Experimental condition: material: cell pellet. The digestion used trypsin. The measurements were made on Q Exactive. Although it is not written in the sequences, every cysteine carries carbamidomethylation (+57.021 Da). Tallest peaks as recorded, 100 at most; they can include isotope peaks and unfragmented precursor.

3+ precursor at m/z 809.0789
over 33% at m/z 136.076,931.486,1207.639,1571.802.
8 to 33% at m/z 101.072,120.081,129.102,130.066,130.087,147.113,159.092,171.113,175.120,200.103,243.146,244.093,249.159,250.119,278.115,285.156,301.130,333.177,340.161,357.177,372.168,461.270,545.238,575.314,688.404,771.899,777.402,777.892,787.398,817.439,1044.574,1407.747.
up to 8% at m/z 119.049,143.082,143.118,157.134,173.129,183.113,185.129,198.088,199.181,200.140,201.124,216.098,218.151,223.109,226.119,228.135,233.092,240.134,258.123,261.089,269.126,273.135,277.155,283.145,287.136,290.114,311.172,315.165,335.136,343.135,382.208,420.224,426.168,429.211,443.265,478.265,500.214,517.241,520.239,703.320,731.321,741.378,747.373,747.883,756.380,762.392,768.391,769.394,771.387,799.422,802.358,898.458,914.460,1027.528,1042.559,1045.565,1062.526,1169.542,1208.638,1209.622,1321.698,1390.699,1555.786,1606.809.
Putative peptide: IGNYNWAAQSIYINEINKGEK
Reliability: 99%
Competing matches: none in contention
Modifications: none; Calculated mass: 2424.2074 Da; Intensity explained: 69%; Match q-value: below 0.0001; Protein: Uncharacterized protein TP-0789 domain-containing protein (HMPREF9195_02082, A0AA87NL71); Protein positions: 212-232; Stretches of unproven order: Y4-Q9, S10-I11, G19-E20
Assignments:
immonium Q	101.072
y1-18	129.102
y2-17^2	130.066
y1-17	130.087
immonium Y	136.076
int. AA	143.082
a2	143.118
y1	147.113
immonium W	159.092
b2	171.113
int. SI-28	173.129
int. SI-18	183.113
int. QS-18	198.088
int. AQ	200.103
int. IN-28	200.140
int. SI	201.124
int. QS	216.098
int. IN	228.135
int. NK	243.146
int. NE	244.093
int. IY-28	249.159
int. NY-28	250.119
int. WA	258.123
int. AQS-18	269.126
int. NW-28	273.135
int. IY	277.155
int. NY	278.115
b3	285.156
int. AQS	287.136
int. NW	301.130
y3-18	315.165
y3	333.177
int. GNY	335.136
int. INE	357.177
int. NWA	372.168
int. NKGE	429.211
y4-18	443.265
y4	461.270
int. YINE	520.239
b5-17	545.238
y5	575.314
y6	688.404
b6-17	731.321
y20^3	771.387
y7-18	799.422
b7-17	802.358
y7	817.439
y8-17	914.460
y8	931.486
y9-17	1027.528
y9	1044.574
y18-17^2	1062.526
y10	1207.639
y10 isotope	1208.638
y12	1407.747